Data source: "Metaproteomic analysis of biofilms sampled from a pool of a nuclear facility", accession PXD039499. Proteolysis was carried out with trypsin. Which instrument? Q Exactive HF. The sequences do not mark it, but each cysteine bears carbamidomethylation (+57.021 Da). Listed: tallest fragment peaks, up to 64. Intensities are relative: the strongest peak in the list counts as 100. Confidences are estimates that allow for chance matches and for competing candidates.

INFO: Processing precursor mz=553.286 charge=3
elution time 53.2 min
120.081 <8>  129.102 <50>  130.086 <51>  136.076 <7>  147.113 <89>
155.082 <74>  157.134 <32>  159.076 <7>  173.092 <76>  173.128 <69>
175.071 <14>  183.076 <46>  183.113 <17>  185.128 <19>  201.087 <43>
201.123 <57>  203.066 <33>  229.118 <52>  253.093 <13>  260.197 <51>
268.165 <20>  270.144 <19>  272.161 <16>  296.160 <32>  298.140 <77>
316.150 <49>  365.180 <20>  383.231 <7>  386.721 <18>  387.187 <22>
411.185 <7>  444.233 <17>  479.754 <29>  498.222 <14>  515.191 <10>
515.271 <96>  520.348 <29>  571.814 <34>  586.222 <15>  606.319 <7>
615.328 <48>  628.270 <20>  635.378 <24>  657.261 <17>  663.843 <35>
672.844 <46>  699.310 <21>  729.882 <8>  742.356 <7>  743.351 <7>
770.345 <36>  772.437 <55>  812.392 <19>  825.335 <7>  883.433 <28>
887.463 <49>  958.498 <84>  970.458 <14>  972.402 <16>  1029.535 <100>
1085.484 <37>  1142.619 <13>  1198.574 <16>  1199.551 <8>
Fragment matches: y_1+ +K at 147.113, y_2+ +L at 260.197, y_4+ +FL at 520.348, y_5+ +D at 635.378, y_6+ +H at 772.437, y_6++ at 386.721, y_7+ +D at 887.463, y_7++ at 444.233, y_8+ +A at 958.498, y_8++ at 479.754, y_9+ +A at 1029.535, y_9++ at 515.271, y_10+ +L at 1142.619, y_10++ at 571.814, y_11++ +S at 615.328, y_12++ +D at 672.844, b_2+ +EA at 201.087, y_1-H2O+ at 129.102, y_1-NH3+ at 130.086, y_11-H2O++ at 606.319, y_12-H2O++ at 663.843, b_2-H2O+ at 183.076, b_3-H2O+ at 296.160, b_4-H2O+ at 411.185, b_5-H2O+ at 498.222, a_2+ at 173.092, internal AL-CO at 157.134, internal SL-CO at 173.128, internal DS-CO at 175.071, internal SL-H2O at 183.113, internal AL at 185.128, internal SL at 201.123, internal DS at 203.066, internal LD at 229.118, internal DH at 253.093, internal SLA at 272.161, internal LDS-H2O at 298.140, internal LDS at 316.150, internal ALDS at 387.187, internal DHDF at 515.191, F immonium at 120.081
Candidate: EALDSLAADHDFLLK
Match probability: 0.99
Formula: C74H116N18O25
Bonds covered: 12 of 14
Observed mass: 1656.836 Da